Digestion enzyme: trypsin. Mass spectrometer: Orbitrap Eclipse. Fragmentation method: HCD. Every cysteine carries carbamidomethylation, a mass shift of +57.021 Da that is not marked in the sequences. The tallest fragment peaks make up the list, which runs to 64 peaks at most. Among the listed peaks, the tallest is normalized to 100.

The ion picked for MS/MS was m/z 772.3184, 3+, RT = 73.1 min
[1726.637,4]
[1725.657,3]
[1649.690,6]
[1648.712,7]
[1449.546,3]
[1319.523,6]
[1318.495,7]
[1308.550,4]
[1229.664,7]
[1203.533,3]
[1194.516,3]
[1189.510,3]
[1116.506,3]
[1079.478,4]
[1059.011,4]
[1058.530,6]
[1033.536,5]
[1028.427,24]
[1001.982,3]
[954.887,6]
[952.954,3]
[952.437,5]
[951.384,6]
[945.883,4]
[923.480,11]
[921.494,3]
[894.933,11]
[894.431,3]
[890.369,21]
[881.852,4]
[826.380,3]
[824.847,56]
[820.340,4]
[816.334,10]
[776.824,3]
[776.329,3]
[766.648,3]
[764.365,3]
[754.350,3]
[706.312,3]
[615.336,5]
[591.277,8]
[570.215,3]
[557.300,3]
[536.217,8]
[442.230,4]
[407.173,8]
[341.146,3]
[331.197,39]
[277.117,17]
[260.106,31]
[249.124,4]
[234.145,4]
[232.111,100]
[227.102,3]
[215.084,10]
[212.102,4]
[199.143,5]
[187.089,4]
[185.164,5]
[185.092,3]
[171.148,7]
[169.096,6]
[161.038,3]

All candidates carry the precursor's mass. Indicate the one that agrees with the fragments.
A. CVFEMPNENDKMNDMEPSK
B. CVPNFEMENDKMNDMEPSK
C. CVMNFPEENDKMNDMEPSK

It is A, CVFEMPNENDKMNDMEPSK. Series b and y, matched ions: 18 for A, 11 for B and 11 for C.

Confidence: 0.99
Annotation: int PS (185.092), int PN (212.102), int EP (227.102), a2 (232.111), y2 (234.145), int FE-CO (249.124), b2 (260.106), int FE (277.117), y3 (331.197), int PNE (341.146), b3 (407.173), y4-H2O (442.230), b4 (536.217), int PNEND (570.215), y5 (591.277), y6 (706.312), prec-NH3 3+ (766.648), y13 2+ (776.329), y13 2+ 13C (776.824), y14-NH3 2+ (816.334), y7 (820.340), y14 2+ (824.847), y15-NH3 2+ (881.852), y15 2+ (890.369), y16-H2O 2+ (945.883), y8 (951.384), y16 2+ (954.887), y17 2+ (1028.427), y9 (1079.478), y10 (1194.516), y11 (1308.550), y14 (1648.712)